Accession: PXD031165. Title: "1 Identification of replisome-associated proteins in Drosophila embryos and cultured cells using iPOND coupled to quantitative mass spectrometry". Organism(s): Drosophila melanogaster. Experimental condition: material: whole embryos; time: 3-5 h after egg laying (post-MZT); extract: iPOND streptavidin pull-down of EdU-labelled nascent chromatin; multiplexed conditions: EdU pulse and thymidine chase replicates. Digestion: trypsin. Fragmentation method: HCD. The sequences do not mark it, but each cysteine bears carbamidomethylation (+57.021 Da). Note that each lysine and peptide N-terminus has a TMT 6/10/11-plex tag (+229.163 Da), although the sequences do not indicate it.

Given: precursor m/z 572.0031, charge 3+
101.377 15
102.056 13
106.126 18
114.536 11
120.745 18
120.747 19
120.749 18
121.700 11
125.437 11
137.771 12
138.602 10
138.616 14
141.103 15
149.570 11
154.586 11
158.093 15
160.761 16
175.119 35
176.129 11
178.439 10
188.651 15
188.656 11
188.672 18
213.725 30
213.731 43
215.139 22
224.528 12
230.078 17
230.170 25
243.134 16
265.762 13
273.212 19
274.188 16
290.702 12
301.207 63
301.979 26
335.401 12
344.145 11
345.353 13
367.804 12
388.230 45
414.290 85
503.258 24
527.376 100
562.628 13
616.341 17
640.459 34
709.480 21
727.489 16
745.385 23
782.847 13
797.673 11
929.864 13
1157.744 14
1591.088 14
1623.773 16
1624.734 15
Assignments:
y1 +R: 175.12
y2 +V: 274.19
y3 +N: 388.23
y4 +D: 503.26
y5 +I: 616.34
y6 +E: 745.39
b1 +A: 301.21
b2 +L: 414.29
b3 +L: 527.38
b4 +L: 640.46
b5 +S: 727.49
y1-NH3: 158.09
b5-H2O: 709.48
a1: 273.21
internal-EL-CO: 215.14
internal-DN: 230.08
internal-EL: 243.13
Imm-E: 102.06
cleaved tag: 230.17
Sequence: ALLLSELEIDNVR (0.99)
PTMs: only the fixed ones
Molecular formula: C73[13C]4H133N18[15N]O24
Theoretical neutral mass: 1712.9875 Da
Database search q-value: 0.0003
Precursor neutral mass: 1712.987 Da
Termini: one end was not made by the enzyme
Order not fixed by the main ion series: E6-L7